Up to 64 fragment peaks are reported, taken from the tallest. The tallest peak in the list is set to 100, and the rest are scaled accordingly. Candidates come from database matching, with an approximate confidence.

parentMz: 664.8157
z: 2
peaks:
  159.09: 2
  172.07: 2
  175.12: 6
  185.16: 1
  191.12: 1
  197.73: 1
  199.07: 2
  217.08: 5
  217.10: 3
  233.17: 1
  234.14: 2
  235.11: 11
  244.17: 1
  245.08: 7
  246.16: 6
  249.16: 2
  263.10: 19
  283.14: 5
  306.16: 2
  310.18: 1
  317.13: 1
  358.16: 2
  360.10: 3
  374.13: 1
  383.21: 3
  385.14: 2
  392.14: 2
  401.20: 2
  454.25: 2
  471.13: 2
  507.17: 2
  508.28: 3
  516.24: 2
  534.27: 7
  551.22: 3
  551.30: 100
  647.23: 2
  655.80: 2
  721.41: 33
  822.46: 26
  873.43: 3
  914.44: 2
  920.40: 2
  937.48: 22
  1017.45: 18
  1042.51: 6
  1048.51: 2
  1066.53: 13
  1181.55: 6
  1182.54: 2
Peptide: FDEDTGLPAHAR, 0.99
Formula: C57H85N17O20
Calculated monoisotopic mass: 1327.6157 Da
Matched intensity: 78%
Cleavages seen: 10 of 11
Source protein: Desmoglein-2 (DSG2, Q14126)
Residues the ladder does not order: G6-L7
Peak labels: [(175.12, "y1"), (199.07, "int(DT-18)"), (217.08, "int(DT)"), (235.11, "a2"), (245.08, "int(DE)"), (246.16, "y2"), (263.10, "b2"), (306.16, "int(PAH)"), (360.10, "int(DED)"), (374.13, "b3-18"), (383.21, "y3"), (392.14, "b3"), (454.25, "y4"), (507.17, "b4"), (551.30, "y5"), (647.23, "b6-18"), (655.80, "parent-18^2+"), (721.41, "y7"), (822.46, "y8"), (937.48, "y9"), (1048.51, "y10-18"), (1066.53, "y10"), (1181.55, "y11")]

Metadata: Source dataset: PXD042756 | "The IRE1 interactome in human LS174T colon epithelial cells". This sample is of Homo sapiens origin. Digestion protease: trypsin. Instrument = Q Exactive. Note that fragments of known charge are reported as if singly charged.